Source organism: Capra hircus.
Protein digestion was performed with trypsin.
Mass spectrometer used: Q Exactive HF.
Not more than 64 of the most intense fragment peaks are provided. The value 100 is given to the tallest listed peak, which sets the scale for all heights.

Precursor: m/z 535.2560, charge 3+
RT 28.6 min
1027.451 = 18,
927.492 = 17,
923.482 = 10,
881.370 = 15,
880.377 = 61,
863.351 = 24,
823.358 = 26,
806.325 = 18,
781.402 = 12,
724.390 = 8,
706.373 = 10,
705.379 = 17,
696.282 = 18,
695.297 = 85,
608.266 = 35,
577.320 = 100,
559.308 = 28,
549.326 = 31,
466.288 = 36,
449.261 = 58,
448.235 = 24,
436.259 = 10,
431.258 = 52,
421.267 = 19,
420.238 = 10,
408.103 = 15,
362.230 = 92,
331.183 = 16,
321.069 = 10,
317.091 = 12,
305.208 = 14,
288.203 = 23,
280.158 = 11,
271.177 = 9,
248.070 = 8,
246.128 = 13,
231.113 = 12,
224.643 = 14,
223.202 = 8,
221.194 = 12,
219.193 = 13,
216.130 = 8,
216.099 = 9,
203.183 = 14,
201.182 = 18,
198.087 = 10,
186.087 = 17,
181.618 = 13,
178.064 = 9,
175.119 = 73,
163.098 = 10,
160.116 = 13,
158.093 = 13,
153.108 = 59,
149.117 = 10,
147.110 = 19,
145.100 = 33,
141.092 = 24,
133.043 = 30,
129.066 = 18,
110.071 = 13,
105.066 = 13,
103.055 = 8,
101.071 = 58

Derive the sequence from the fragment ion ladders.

The uncharged mass of the precursor at m/z 535.2560 (3+) is 1602.746 Da.

Reading from the C-terminal end, the y series starts at water plus a proton (19.018):
y1 175.119: +156.101 = R
y2 288.203: +113.084 = L/I
y3 448.235: +160.032 = C(+57.02)
y4 608.266: +160.031 = C(+57.02)
y5 695.297: +87.031 = S
y6 823.358: +128.061 = Q
y7 880.377: +57.019 = G
y8 1027.451: +147.074 = F
From the final y ion to the full peptide (MH+): 576.30 = a gap, not read here

b series, N-terminal residue first, counted from a proton (1.007):
b1 362.230: +361.223 = G with the terminal +304.21
b2 449.261: +87.031 = S
b3 577.320: +128.059 = Q
b4 724.390: +147.070 = F
b5 781.402: +57.012 = G

The peptide assignment is (itraq8)-GSQFGQSC(cam)C(cam)LR, for which the calculated mass is 1602.755 Da. Telling L from I takes more than these masses.

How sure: 99%
Labelled peaks:
mz,ion
175.119,y1
288.203,y2
448.235,y3
608.266,y4
695.297,y5
823.358,y6
880.377,y7
1027.451,y8
362.230,b1
449.261,b2
577.320,b3
724.390,b4
781.402,b5
158.093,y1-NH3
271.177,y2-NH3
806.325,y6-NH3
863.351,y7-NH3
431.258,b2-H2O
559.308,b3-H2O
706.373,b4-H2O
421.267,a2
549.326,a3
186.087,internal-GQ
198.087,internal-SQ-H2O
216.099,internal-SQ
248.070,internal-SC(cam)
321.069,internal-C(cam)C(cam)
408.103,internal-SC(cam)C(cam)
101.071,immonium Q
133.043,immonium C(cam)